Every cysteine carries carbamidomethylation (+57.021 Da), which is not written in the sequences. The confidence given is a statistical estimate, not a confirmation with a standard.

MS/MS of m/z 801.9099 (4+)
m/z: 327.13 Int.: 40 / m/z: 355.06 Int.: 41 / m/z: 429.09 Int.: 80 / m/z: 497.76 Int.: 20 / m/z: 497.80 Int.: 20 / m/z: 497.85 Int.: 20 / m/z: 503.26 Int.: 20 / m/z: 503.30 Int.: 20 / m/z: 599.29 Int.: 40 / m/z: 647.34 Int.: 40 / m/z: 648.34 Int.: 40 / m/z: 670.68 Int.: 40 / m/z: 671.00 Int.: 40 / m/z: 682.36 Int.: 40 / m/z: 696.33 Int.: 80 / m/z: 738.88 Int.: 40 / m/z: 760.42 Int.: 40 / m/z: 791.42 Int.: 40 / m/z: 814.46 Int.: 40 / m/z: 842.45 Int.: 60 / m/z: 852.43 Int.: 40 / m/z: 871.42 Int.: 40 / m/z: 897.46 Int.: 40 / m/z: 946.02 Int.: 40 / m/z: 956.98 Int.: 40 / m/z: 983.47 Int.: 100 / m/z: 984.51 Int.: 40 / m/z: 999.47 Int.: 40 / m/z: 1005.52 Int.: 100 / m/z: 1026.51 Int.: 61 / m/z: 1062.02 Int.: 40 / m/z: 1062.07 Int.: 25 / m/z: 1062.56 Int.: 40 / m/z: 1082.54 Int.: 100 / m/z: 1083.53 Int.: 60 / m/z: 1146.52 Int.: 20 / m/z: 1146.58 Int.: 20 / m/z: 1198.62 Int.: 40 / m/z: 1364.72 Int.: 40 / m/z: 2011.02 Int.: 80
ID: AFKSDFVGMVLPNDTLQTTLEHIGMINGR
Assignment confidence: very likely, 90%
Not ruled out: nothing close
Elemental formula: C141H226N38O43S2; Calculated monoisotopic mass: 3203.6107 Da; Error: -0.1 ppm; Explained intensity: 45%; Backbone bonds with an ion: 11 of 28; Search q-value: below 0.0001; Order taken from the database: A1-F6, V7-G8, N13-D14, T15-L20, G24-R29
Assignments:
m/z: 327.13 Int.: 40 "int(PND)" / m/z: 355.06 Int.: 41 "none" / m/z: 429.09 Int.: 80 "none" / m/z: 497.76 Int.: 20 "none" / m/z: 497.80 Int.: 20 "none" / m/z: 497.85 Int.: 20 "none" / m/z: 503.26 Int.: 20 "none" / m/z: 503.30 Int.: 20 "none" / m/z: 599.29 Int.: 40 "none" / m/z: 647.34 Int.: 40 "y6" / m/z: 648.34 Int.: 40 "none" / m/z: 670.68 Int.: 40 "y18^3" / m/z: 671.00 Int.: 40 "none" / m/z: 682.36 Int.: 40 "none" / m/z: 696.33 Int.: 80 "b6" / m/z: 738.88 Int.: 40 "none" / m/z: 760.42 Int.: 40 "y7" / m/z: 791.42 Int.: 40 "none" / m/z: 814.46 Int.: 40 "none" / m/z: 842.45 Int.: 60 "y15^2" / m/z: 852.43 Int.: 40 "b8" / m/z: 871.42 Int.: 40 "none" / m/z: 897.46 Int.: 40 "y8" / m/z: 946.02 Int.: 40 "none" / m/z: 956.98 Int.: 40 "y17^2" / m/z: 983.47 Int.: 100 "b9" / m/z: 984.51 Int.: 40 "none" / m/z: 999.47 Int.: 40 "none" / m/z: 1005.52 Int.: 100 "y18^2" / m/z: 1026.51 Int.: 61 "y9" / m/z: 1062.02 Int.: 40 "none" / m/z: 1062.07 Int.: 25 "y19^2" / m/z: 1062.56 Int.: 40 "none" / m/z: 1082.54 Int.: 100 "b10" / m/z: 1083.53 Int.: 60 "none" / m/z: 1146.52 Int.: 20 "none" / m/z: 1146.58 Int.: 20 "none" / m/z: 1198.62 Int.: 40 "none" / m/z: 1364.72 Int.: 40 "none" / m/z: 2011.02 Int.: 80 "none"

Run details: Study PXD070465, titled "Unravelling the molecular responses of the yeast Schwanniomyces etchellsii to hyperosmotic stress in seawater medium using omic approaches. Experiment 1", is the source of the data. The protein sample was treated with trypsin for digestion. Acquired on TripleTOF 6600+.